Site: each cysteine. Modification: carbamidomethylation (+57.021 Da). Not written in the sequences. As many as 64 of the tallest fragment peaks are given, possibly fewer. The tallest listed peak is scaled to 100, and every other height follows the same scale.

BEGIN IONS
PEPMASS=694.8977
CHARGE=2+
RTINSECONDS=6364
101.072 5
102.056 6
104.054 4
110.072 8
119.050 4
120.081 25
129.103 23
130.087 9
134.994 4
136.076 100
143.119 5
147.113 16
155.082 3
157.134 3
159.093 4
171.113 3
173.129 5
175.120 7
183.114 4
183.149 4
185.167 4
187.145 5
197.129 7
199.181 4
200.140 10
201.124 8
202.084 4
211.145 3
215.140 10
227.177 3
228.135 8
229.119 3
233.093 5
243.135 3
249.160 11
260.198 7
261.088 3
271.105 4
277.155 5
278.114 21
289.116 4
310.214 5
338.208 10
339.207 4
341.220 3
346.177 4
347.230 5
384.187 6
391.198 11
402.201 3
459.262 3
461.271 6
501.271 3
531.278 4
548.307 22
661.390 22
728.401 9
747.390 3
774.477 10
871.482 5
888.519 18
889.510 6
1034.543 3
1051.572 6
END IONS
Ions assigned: 147.113 y1, 260.198 y2, 347.230 y3, 461.271 y4, 548.307 y5, 661.390 y6, 774.477 y7, 888.519 y8, 1051.572 y9, 338.208 b3, 501.271 b4, 728.401 b6, 129.103 y1-18, 130.087 y1-17, 531.278 y5-17, 871.482 y8-17, 197.129 a2, 310.214 a3, 173.129 int(LS-28), 183.114 int(LS-18), 199.181 int(IL-28), 200.140 int(NL-28), 201.124 int(LS), 202.084 int(SN), 227.177 int(IL), 228.135 int(NL), 249.160 int(LY-28), 271.105 int(SNS-18), 277.155 int(LY), 278.114 int(YN), 289.116 int(SNS), 341.220 int(NLL), 391.198 int(LYN), 402.201 int(LSNS), 101.072 imm Q, 136.076 imm Y
Interpretation: [Gln->pyro-Glu]-QILYNLLSNSIK - 99%
Calculated mass: 1387.7711 Da
Error: +7.0 ppm
Bonds covered: 9 of 11
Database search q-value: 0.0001
Protein: histidine kinase (KsCSTR_03180, Q1PXZ9)
Protein positions: 424-435
Observed mass: 1387.781 Da

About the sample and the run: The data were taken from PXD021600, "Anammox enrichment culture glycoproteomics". Species in the dataset: Candidatus Kuenenia stuttgartensis and Candidatus Brocadia sapporoensis. Sample details: material: enrichment culture biomass. Digestion enzyme: trypsin. The fragmentation method was HCD, and the measurements were made on Q Exactive.